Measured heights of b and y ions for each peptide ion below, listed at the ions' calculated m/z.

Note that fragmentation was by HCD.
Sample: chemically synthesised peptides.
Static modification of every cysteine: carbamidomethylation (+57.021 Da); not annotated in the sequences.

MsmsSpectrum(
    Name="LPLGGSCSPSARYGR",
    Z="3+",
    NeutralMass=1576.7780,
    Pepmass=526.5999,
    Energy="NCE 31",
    Mz=np.array([211.144, 395.204, 447.233, 527.248, 570.764, 599.275, 627.786, 684.328, 685.334, 732.854]),
    intensity=np.array([130, 10, 20, 40, 30, 100, 999, 679, 120, 180]),
    annotation=["b2+", "y3+", "y8++", "y9++", "y10++", "y11++", "y12++", "y13++", "b7+", "y14++"]
)

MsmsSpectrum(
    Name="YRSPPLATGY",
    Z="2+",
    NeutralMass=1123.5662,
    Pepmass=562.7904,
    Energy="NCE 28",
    Mz=np.array([182.081, 239.103, 301.158, 320.172, 340.150, 357.700, 393.219, 407.204, 411.187, 443.743, 472.253, 504.257, 621.324, 714.393, 718.377, 785.430, 805.409, 886.478, 943.500, 961.510]),
    intensity=np.array([450, 599, 60, 60, 330, 40, 110, 60, 60, 140, 70, 20, 20, 480, 30, 999, 20, 500, 310, 10]),
    annotation=["y1+", "y2+", "b5++", "b2+", "y3+", "b6++", "b7++", "b3+", "y4+", "b8++", "b9++", "b4+", "y6+", "b6+", "y7+", "b7+", "y8+", "b8+", "b9+", "y9+"]
)

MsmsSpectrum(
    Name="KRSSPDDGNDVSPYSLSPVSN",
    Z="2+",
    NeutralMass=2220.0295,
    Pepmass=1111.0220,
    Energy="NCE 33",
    Mz=np.array([133.061, 220.093, 285.203, 319.161, 372.235, 416.214, 459.267, 503.246, 536.736, 586.271, 616.330, 629.787, 671.347, 678.313, 703.362, 759.845, 786.374, 803.361, 843.396, 859.903, 903.419, 951.945, 957.438, 963.478, 1001.479, 1044.995, 1050.510, 1072.465, 1171.534, 1258.566, 1518.682]),
    intensity=np.array([70, 370, 40, 60, 20, 999, 60, 340, 60, 20, 20, 60, 260, 80, 30, 90, 619, 140, 30, 90, 200, 90, 30, 120, 80, 50, 30, 420, 160, 180, 20]),
    annotation=["y1+", "y2+", "b2+", "y3+", "b3+", "y4+", "b4+", "y5+", "b10++", "b11++", "y6+", "b12++", "b6+", "b13++", "y7+", "b14++", "b7+", "b15++", "b8+", "b16++", "b17++", "b18++", "b9+", "y9+", "b19++", "b20++", "y10+", "b10+", "b11+", "b12+", "b14+"]
)

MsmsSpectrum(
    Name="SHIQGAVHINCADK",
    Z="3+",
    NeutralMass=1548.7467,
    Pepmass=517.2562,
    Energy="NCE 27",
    Mz=np.array([147.113, 225.098, 262.140, 338.182, 415.717, 429.200, 466.241, 542.764, 594.299, 606.793, 607.250, 609.296, 663.335, 693.368, 702.328, 720.334, 857.393, 1084.520]),
    intensity=np.array([136, 863, 45, 272, 272, 272, 45, 182, 136, 272, 227, 45, 999, 182, 182, 272, 136, 91]),
    annotation=["y1+", "b2+", "y2+", "b3+", "b8++", "y7++", "b4+", "y10++", "b6+", "y11++", "y5+", "b11++", "y12++", "b7+", "b13++", "y6+", "y7+", "y10+"]
)

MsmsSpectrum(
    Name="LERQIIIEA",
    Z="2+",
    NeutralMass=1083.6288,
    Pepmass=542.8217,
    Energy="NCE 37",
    Mz=np.array([219.098, 243.134, 264.150, 320.692, 332.182, 377.235, 399.235, 527.294, 640.378, 753.462, 842.509, 866.546, 971.552, 995.588]),
    intensity=np.array([70, 200, 30, 70, 30, 20, 90, 210, 709, 999, 10, 290, 10, 40]),
    annotation=["y2+", "b2+", "b4++", "b5++", "y3+", "b6++", "b3+", "b4+", "b5+", "b6+", "y7+", "b7+", "y8+", "b8+"]
)

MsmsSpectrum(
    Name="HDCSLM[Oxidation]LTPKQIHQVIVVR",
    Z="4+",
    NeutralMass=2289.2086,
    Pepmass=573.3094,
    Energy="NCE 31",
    Mz=np.array([175.119, 253.093, 274.187, 307.124, 357.237, 373.256, 380.641, 413.124, 425.767, 439.610, 473.293, 486.340, 487.707, 500.156, 526.590, 546.338, 585.408, 602.299, 610.385, 613.240, 658.912, 664.310, 680.048, 709.436, 713.467, 718.391, 720.852, 760.275, 765.978, 789.382, 839.495, 850.526, 873.359, 939.553, 963.610, 974.407, 1091.668]),
    intensity=np.array([180, 205, 72, 72, 12, 156, 241, 24, 120, 72, 60, 445, 144, 156, 60, 72, 505, 60, 108, 301, 999, 60, 36, 217, 397, 36, 96, 277, 120, 108, 36, 193, 84, 12, 96, 60, 84]),
    annotation=["y1+", "b2+", "y2+", "b5++", "y6++", "y3+", "b6++", "b3+", "y7++", "y11+++", "y12+++", "y4+", "b8++", "b4+", "b13+++", "y9++", "y5+", "b15+++", "y10++", "b5+", "y11++", "b11++", "y17+++", "y12++", "y6+", "y18+++", "b12++", "b6+", "y13++", "b13++", "y14++", "y7+", "b7+", "y16++", "y8+", "b8+", "y9+"]
)

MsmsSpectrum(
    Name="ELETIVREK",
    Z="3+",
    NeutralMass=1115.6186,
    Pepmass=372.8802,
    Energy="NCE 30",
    Mz=np.array([147.113, 216.632, 243.134, 266.166, 322.708, 373.232, 432.257, 437.753, 531.325, 644.409, 745.457]),
    intensity=np.array([180, 10, 20, 160, 210, 310, 350, 100, 999, 310, 100]),
    annotation=["y1+", "y3++", "b2+", "y4++", "y5++", "y6++", "y3+", "y7++", "y4+", "y5+", "y6+"]
)

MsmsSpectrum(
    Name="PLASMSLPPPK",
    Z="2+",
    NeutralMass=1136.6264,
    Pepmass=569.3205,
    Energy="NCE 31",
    Mz=np.array([147.113, 211.144, 244.166, 282.181, 341.218, 369.213, 438.271, 500.254, 551.355, 587.286, 638.387, 700.370, 769.428, 797.423, 856.460, 894.475, 927.497, 1040.581]),
    intensity=np.array([20, 430, 130, 190, 200, 70, 999, 10, 30, 50, 90, 60, 80, 20, 220, 10, 609, 160]),
    annotation=["y1+", "b2+", "y2+", "b3+", "y3+", "b4+", "y4+", "b5+", "y5+", "b6+", "y6+", "b7+", "y7+", "b8+", "y8+", "b9+", "y9+", "y10+"]
)

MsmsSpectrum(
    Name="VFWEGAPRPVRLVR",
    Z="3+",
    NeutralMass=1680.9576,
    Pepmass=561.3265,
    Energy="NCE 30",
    Mz=np.array([175.119, 247.144, 370.250, 433.223, 496.827, 532.346, 560.857, 562.266, 625.378, 718.418, 754.430, 791.952]),
    intensity=np.array([50, 120, 20, 40, 40, 20, 330, 10, 320, 999, 10, 320]),
    annotation=["y1+", "b2+", "y6++", "b3+", "y8++", "y9++", "y10++", "b4+", "y11++", "y12++", "b13++", "y13++"]
)

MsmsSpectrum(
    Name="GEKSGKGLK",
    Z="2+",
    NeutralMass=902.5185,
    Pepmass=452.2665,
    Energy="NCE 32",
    Mz=np.array([147.113, 187.071, 260.197, 315.166, 317.218, 359.235, 402.198, 445.313, 502.335, 587.315, 589.367, 717.462, 757.420]),
    intensity=np.array([290, 120, 60, 40, 210, 330, 60, 50, 200, 60, 999, 360, 90]),
    annotation=["y1+", "b2+", "y2+", "b3+", "y3+", "y7++", "b4+", "y4+", "y5+", "b6+", "y6+", "y7+", "b8+"]
)

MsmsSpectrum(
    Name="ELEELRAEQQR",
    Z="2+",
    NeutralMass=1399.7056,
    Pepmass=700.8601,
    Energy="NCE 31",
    Mz=np.array([175.119, 243.134, 303.178, 372.177, 431.236, 450.754, 501.219, 515.275, 560.279, 579.797, 614.303, 631.316, 636.339, 770.404, 841.441, 970.484, 1098.543, 1226.601]),
    intensity=np.array([709, 270, 110, 180, 470, 999, 90, 639, 160, 80, 100, 519, 899, 490, 60, 320, 260, 230]),
    annotation=["y1+", "b2+", "y2+", "b3+", "y3+", "y7++", "b4+", "y8++", "y4+", "y9++", "b5+", "y5+", "y10++", "b6+", "b7+", "b8+", "b9+", "b10+"]
)

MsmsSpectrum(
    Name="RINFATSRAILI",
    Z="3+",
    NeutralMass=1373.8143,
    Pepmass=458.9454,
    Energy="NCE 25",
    Mz=np.array([132.102, 245.186, 301.674, 384.235, 473.764, 509.283, 531.304, 565.825, 602.341, 622.367, 672.440, 773.488, 844.525]),
    intensity=np.array([250, 110, 20, 90, 30, 140, 210, 669, 40, 999, 50, 180, 10]),
    annotation=["y1+", "y2+", "b5++", "b3+", "b8++", "b9++", "b4+", "b10++", "b5+", "b11++", "y6+", "y7+", "y8+"]
)

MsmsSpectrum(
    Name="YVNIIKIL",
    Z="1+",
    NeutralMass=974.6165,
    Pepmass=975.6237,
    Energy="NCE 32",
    Mz=np.array([263.139, 373.281, 377.182, 486.365, 490.266, 603.350, 713.492, 731.445, 844.529]),
    intensity=np.array([110, 160, 999, 50, 579, 170, 30, 40, 300]),
    annotation=["b2+", "y3+", "b3+", "y4+", "b4+", "b5+", "y6+", "b6+", "b7+"]
)

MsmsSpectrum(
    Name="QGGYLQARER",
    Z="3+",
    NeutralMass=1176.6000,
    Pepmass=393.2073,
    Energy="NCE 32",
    Mz=np.array([175.119, 266.154, 304.162, 330.183, 386.725, 468.257, 496.767, 502.251, 525.278, 531.300, 659.358]),
    intensity=np.array([160, 80, 40, 280, 999, 210, 300, 50, 270, 20, 20]),
    annotation=["y1+", "y4++", "y2+", "y5++", "y6++", "y7++", "y8++", "b9++", "y9++", "y4+", "y5+"]
)